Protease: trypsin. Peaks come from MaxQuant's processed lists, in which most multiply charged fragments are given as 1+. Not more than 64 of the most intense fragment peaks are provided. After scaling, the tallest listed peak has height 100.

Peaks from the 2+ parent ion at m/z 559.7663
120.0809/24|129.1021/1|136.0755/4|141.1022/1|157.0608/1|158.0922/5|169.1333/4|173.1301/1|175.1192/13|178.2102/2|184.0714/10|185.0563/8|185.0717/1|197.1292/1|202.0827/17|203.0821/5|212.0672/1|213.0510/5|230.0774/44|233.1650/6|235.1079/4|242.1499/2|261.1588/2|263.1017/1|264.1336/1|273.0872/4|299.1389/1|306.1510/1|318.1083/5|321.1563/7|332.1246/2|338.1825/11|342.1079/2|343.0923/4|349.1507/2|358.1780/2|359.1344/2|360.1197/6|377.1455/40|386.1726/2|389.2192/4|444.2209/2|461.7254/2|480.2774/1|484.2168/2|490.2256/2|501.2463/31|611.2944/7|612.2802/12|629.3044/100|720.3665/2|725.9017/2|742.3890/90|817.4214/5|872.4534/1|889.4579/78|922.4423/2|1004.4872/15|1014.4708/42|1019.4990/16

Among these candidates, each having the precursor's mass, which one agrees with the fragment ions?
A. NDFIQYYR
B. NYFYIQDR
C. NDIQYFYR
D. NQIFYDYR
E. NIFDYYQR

NDFIQYYR, labeled A. b and y ions matched: 10 for A, 2 for B, 5 for C, 3 for D and 4 for E.

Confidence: 0.99
Peak assignments: 629.3044 (y4), 742.3890 (y5), 889.4579 (y6), 230.0774 (b2), 377.1455 (b3), 501.2463 (y3), 120.0809 (imm(F)), 202.0827 (a2), 1004.4872 (y7), 175.1192 (y1), 612.2802 (y4-17), 338.1825 (y2), 321.1563 (y2-17), 611.2944 (y4-18), 233.1650 (FI-28 internal), 360.1197 (b3-17), 158.0922 (y1-17), 213.0510 (b2-17), 235.1079 (DF-28 internal), 136.0755 (imm(Y)), 389.2192 (FIQ internal), 484.2168 (y3-17), 242.1499 (IQ internal), 359.1344 (b3-18), 349.1507 (a3), 261.1588 (FI internal), 490.2256 (b4), 212.0672 (b2-18), 263.1017 (DF internal)